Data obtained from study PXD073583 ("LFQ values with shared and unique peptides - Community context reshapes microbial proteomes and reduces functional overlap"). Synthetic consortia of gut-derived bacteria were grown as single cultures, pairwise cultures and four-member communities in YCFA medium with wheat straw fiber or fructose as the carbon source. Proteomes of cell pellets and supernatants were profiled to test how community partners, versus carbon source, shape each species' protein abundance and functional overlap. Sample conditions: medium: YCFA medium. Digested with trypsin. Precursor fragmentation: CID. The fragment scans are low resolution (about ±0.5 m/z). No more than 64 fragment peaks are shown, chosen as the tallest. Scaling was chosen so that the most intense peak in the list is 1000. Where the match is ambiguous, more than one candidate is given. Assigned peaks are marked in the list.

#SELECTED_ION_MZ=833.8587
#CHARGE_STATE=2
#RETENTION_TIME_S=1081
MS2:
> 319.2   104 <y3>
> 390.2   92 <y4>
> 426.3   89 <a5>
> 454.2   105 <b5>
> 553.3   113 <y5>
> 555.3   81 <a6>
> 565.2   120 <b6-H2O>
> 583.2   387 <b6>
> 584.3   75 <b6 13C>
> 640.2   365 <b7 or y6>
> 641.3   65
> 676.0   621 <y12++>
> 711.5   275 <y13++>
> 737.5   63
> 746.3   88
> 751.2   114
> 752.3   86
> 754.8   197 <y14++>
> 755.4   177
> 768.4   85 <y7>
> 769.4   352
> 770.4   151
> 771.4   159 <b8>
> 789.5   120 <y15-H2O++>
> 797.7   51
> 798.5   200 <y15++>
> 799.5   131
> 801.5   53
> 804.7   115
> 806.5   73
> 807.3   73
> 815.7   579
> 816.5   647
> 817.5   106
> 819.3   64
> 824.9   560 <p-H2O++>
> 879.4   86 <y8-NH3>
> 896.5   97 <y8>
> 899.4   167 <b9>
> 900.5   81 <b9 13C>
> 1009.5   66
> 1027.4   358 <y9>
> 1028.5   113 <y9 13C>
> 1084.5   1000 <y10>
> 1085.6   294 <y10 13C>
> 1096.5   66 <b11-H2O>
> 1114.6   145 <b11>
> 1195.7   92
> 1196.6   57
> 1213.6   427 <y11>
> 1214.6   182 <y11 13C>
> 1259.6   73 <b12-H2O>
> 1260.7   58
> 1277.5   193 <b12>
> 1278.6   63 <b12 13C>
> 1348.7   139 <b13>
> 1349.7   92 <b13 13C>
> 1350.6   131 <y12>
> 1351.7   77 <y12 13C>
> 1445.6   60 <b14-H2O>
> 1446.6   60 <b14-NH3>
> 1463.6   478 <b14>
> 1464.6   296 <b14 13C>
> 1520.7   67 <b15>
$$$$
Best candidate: ASSAHEGMQQSYAN[+0.9840]GK [0.99]
Modified residues: deamidation on N14
Calculated mass: 1665.7053 Da
Share of listed intensity explained: 72%
Cleavages seen: 14 of 15
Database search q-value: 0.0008
Protein: 2,3-bisphosphoglycerate-independent phosphoglycerate mutase (gpmI, A0A1M5QFC0)
Protein's organism: Butyrivibrio fibrisolvens
Measured neutral mass: 1665.703 Da